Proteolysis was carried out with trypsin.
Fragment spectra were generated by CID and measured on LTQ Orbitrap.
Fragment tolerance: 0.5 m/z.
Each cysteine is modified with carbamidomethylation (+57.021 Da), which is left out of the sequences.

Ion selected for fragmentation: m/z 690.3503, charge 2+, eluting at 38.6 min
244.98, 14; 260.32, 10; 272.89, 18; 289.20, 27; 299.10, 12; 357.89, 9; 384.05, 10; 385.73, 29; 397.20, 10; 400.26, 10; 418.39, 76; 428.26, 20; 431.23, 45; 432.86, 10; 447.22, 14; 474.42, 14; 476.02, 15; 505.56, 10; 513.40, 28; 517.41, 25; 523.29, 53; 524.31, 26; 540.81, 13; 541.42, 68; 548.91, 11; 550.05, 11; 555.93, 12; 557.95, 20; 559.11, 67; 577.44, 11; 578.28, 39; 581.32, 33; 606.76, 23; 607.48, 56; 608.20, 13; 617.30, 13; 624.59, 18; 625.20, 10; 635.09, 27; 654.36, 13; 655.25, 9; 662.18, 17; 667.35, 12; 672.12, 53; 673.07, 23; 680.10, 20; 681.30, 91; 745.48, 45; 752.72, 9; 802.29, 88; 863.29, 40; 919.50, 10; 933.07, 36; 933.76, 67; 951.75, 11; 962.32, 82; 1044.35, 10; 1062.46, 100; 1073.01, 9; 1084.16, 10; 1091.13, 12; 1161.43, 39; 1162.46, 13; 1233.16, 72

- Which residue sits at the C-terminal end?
  K = lysine.

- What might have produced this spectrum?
  AFVEMGDLVEAAK (very strong)

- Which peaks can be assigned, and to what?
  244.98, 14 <?>; 260.32, 10 <?>; 272.89, 18 <?>; 289.20, 27 <y3>; 299.10, 12 <?>; 357.89, 9 <?>; 384.05, 10 <?>; 385.73, 29 <?>; 397.20, 10 <?>; 400.26, 10 <?>; 418.39, 76 <y4>; 428.26, 20 <?>; 431.23, 45 <?>; 432.86, 10 <?>; 447.22, 14 <b4>; 474.42, 14 <?>; 476.02, 15 <?>; 505.56, 10 <?>; 513.40, 28 <?>; 517.41, 25 <y5>; 523.29, 53 <?>; 524.31, 26 <?>; 540.81, 13 <?>; 541.42, 68 <?>; 548.91, 11 <?>; 550.05, 11 <a5>; 555.93, 12 <?>; 557.95, 20 <?>; 559.11, 67 <?>; 577.44, 11 <?>; 578.28, 39 <b5>; 581.32, 33 <y11^2>; 606.76, 23 <?>; 607.48, 56 <?>; 608.20, 13 <?>; 617.30, 13 <b6-H2O>; 624.59, 18 <?>; 625.20, 10 <?>; 635.09, 27 <b6>; 654.36, 13 <?>; 655.25, 9 <?>; 662.18, 17 <?>; 667.35, 12 <?>; 672.12, 53 <?>; 673.07, 23 <?>; 680.10, 20 <?>; 681.30, 91 <prec-H2O^2>; 745.48, 45 <y7>; 752.72, 9 <?>; 802.29, 88 <y8>; 863.29, 40 <b8>; 919.50, 10 <?>; 933.07, 36 <y9>; 933.76, 67 <?>; 951.75, 11 <?>; 962.32, 82 <b9>; 1044.35, 10 <y10-H2O>; 1062.46, 100 <y10>; 1073.01, 9 <?>; 1084.16, 10 <?>; 1091.13, 12 <?>; 1161.43, 39 <y11>; 1162.46, 13 <?>; 1233.16, 72 <?>

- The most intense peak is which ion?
  The annotation at m/z 1062.46 is y10, which stands for the last 10 residues (EMGDLVEAAK), charge 1+.